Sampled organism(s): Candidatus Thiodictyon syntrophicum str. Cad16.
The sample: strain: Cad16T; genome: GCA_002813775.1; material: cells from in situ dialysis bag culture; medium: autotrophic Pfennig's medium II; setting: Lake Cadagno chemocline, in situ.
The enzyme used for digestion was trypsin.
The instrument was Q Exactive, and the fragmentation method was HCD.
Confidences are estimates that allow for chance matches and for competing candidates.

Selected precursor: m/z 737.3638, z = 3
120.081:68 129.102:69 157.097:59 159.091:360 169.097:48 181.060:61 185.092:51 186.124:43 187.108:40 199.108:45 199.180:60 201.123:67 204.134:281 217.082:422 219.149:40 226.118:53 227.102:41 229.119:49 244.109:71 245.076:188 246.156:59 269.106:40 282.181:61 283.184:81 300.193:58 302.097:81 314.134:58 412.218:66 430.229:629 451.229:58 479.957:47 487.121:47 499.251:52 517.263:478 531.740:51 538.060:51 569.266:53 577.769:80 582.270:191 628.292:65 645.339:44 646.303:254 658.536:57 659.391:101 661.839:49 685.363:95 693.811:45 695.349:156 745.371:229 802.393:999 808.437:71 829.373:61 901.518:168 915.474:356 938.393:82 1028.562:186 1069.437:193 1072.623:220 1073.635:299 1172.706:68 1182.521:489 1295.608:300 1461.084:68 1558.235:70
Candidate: DEGWLAEHMLILGVESPEGK
P(correct): 99%
Runners-up: -
Modified residues: none; Elemental formula: C98H152N24O32S; Monoisotopic mass: 2209.0725 Da; Share of listed intensity explained: 70%; Bonds covered: 12 of 19; Protein match: Phosphoenolpyruvate carboxykinase [GTP] (pckG, A0A2K8UD43); Location: 242-261
Assignments: y1-H2O (129.10); GV internal (157.10); immonium W (159.09); SP internal (185.09); y2-H2O (186.12); y2-NH3 (187.11); PE-CO internal (199.11); VE-CO internal (201.12); y2 (204.13); a2 (217.08); PE internal (227.10); VE internal (229.12); GW internal (244.11); b2 (245.08); HM internal (269.11); b3 (302.10); ESP internal (314.13); y4-H2O (412.22); y4 (430.23); LAEH internal (451.23); y5-H2O (499.25); y5 (517.26); y6-H2O (628.29); y6 (646.30); y7 (745.37); y8 (802.39); y9 (915.47); b8 (938.39); y10 (1028.56); b9 (1069.44); b10 (1182.52); b11 (1295.61)